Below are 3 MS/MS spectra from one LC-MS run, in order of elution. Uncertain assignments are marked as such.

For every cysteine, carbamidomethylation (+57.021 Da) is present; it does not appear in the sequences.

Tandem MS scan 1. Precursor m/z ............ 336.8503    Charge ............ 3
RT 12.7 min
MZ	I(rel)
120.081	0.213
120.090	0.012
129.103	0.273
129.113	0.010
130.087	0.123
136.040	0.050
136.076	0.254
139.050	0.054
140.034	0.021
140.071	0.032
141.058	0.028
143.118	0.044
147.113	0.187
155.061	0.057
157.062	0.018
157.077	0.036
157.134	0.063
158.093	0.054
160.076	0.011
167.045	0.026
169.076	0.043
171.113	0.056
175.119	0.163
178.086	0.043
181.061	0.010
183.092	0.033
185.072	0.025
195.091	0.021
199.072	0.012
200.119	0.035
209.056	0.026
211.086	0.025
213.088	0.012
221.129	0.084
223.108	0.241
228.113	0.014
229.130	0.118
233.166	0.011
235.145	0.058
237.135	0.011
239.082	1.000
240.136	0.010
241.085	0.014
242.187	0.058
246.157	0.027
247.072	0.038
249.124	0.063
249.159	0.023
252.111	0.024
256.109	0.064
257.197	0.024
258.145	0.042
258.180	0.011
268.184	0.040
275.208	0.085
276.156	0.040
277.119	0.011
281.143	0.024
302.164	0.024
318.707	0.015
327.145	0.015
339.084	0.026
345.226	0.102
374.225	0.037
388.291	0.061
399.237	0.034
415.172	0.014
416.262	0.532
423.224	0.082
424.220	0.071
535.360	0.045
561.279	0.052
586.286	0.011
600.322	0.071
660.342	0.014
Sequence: NEETFLKK [probable]
Protein: Albumin (ALB, P02768); Taxon: Homo sapiens; Specificity: one end was not made by the enzyme; Residues whose order the peaks leave open: N1-E3
Fragment ions:
129.103 → y1-H2O
120.081 → immonium F
147.113 → y1
130.087 → y1-NH3
275.208 → y2
388.291 → y3
535.360 → y4
268.184 → y4++
374.225 → y6-H2O++
257.197 → y2-H2O
318.707 → y5++
258.180 → y2-NH3

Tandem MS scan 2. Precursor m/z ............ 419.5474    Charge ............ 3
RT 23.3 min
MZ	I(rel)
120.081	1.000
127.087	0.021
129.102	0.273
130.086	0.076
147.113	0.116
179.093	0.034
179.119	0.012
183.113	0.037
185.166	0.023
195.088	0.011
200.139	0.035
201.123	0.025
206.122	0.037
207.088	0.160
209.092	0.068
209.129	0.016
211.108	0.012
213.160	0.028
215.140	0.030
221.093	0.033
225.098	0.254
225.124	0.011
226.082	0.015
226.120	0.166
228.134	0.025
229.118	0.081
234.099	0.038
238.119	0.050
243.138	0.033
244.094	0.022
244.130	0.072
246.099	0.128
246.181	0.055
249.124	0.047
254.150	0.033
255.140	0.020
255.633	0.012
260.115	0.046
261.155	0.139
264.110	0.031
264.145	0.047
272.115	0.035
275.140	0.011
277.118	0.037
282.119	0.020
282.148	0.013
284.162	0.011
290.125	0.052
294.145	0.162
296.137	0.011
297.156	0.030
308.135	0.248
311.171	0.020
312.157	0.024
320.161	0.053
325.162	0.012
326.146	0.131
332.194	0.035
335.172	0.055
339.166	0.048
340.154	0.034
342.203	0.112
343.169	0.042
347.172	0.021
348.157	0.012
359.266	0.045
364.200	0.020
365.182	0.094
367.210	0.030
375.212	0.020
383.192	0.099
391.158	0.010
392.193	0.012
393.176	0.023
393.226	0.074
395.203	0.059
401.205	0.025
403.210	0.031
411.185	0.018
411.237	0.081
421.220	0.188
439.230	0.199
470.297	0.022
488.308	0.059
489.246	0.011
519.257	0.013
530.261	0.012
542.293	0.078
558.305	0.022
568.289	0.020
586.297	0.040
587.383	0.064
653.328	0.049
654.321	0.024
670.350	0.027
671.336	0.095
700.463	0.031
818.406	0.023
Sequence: no reliable match

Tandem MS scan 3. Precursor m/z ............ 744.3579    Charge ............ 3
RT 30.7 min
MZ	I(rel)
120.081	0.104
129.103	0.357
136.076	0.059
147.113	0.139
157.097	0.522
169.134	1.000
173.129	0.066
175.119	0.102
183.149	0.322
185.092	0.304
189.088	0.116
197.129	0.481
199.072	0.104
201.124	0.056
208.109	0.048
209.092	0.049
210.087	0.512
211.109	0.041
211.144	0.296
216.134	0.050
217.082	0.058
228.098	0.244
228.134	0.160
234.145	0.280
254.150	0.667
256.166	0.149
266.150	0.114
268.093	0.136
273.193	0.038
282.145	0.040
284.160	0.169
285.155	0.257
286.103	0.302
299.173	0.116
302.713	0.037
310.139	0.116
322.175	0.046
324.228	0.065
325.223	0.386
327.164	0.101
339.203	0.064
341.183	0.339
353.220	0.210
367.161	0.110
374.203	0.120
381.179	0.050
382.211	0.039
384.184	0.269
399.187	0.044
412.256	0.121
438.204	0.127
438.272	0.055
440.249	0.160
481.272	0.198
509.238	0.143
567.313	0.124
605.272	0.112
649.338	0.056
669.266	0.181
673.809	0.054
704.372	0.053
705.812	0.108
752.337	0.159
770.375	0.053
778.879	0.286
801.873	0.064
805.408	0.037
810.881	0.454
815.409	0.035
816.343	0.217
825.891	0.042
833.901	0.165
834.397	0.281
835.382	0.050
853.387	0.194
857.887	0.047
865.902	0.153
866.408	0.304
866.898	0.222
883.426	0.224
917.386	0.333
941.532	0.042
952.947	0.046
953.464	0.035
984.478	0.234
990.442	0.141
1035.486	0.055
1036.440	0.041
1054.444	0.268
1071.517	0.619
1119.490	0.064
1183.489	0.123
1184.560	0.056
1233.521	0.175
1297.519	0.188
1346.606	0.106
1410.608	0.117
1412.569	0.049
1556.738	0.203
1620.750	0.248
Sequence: [Carbamyl]-SPVGVQPILNEHTFCAGM[Oxidation]SK [probable]
Protein: Haptoglobin (HP, P00738); Taxon: Homo sapiens; Residues whose order the peaks leave open: S1-P2, V5-Q6, P7-I8
Fragment ions:
254.150 → internal-PVG
210.087 → b2-H2O
810.881 → y14++
129.103 → y1-H2O
917.386 → y8
866.408 → y15-NH3++
778.879 → y14-CH4SO++
234.145 → y2
384.184 → b4
1054.444 → y9
285.155 → internal-GVQ
1620.750 → y14
228.098 → b2
816.343 → y7
353.220 → internal-PVGV
853.387 → y8-CH4SO
1297.519 → y11
669.266 → y6
752.337 → y7-CH4SO
865.902 → y15-H2O++
256.166 → internal-VGV
509.238 → y5
990.442 → b18-H2O++
147.113 → y1
438.204 → y4
567.313 → internal-PILNE
1183.489 → y10
374.203 → y4-CH4SO
1410.608 → y12
299.173 → a3
605.272 → y6-CH4SO
705.812 → y12++
120.081 → immonium F
327.164 → b3
324.228 → internal-PIL
801.873 → y14-H2O++
339.203 → internal-QPI
1119.490 → y10-CH4SO
649.338 → b12-NH3++
438.272 → internal-VQPI
673.809 → y12-CH4SO++
704.372 → internal-PILNEH
216.134 → y2-H2O
381.179 → y3
952.947 → y17++
1036.440 → y9-H2O
382.211 → internal-GVQP

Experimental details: Biological source: Homo sapiens. Recorded for this sample: material: serum; clinical group: HLA-conferred type 1 diabetes risk. Peptides were produced with trypsin as the protease. Instrument used: Q Exactive HF. Fragmentation used: HCD.